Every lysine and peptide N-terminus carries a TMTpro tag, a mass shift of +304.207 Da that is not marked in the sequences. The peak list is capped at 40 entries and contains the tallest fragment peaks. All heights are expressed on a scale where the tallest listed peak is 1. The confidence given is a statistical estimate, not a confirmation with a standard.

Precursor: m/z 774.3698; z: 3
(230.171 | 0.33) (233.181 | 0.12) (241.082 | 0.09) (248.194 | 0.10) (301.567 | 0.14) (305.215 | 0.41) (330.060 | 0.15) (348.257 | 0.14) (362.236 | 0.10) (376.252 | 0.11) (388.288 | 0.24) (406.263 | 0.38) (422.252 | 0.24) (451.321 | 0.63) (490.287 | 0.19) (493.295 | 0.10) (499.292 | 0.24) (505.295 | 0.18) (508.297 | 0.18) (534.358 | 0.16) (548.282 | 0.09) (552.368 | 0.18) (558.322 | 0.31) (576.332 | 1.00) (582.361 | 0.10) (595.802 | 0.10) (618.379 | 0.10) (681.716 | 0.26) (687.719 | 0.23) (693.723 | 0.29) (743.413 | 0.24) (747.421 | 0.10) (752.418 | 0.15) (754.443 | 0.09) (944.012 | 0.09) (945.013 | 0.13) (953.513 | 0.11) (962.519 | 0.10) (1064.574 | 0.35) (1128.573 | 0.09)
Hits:
* TST[Phospho]PVRS[Phospho]PGGSTM[Oxidation]MK, medium
* TST[Phospho]PVRSPGGS[Phospho]TM[Oxidation]MK, very low
Labelled peaks (first sequence):
(230.171 | 0.33)[n/a] (233.181 | 0.12)[n/a] (241.082 | 0.09)[n/a] (248.194 | 0.10)[n/a] (301.567 | 0.14)[n/a] (305.215 | 0.41)[cleaved tag] (330.060 | 0.15)[n/a] (348.257 | 0.14)[n/a] (362.236 | 0.10)[n/a] (376.252 | 0.11)[n/a] (388.288 | 0.24)[n/a] (406.263 | 0.38)[b1] (422.252 | 0.24)[n/a] (451.321 | 0.63)[y1] (490.287 | 0.19)[n/a] (493.295 | 0.10)[b2] (499.292 | 0.24)[n/a] (505.295 | 0.18)[n/a] (508.297 | 0.18)[n/a] (534.358 | 0.16)[n/a] (548.282 | 0.09)[b7-98^2] (552.368 | 0.18)[n/a] (558.322 | 0.31)[n/a] (576.332 | 1.00)[b3-98] (582.361 | 0.10)[y2] (595.802 | 0.10)[n/a] (618.379 | 0.10)[n/a] (681.716 | 0.26)[n/a] (687.719 | 0.23)[n/a] (693.723 | 0.29)[n/a] (743.413 | 0.24)[n/a] (747.421 | 0.10)[n/a] (752.418 | 0.15)[n/a] (754.443 | 0.09)[n/a] (944.012 | 0.09)[n/a] (945.013 | 0.13)[n/a] (953.513 | 0.11)[n/a] (962.519 | 0.10)[n/a] (1064.574 | 0.35)[y8-64] (1128.573 | 0.09)[y8]

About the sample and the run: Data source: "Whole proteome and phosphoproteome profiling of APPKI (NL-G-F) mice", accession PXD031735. Species sampled: Mus musculus. Sample details: material: brain. For digestion, trypsin was used. Mass spectrometer: Q Exactive HF. Fragmentation method: HCD.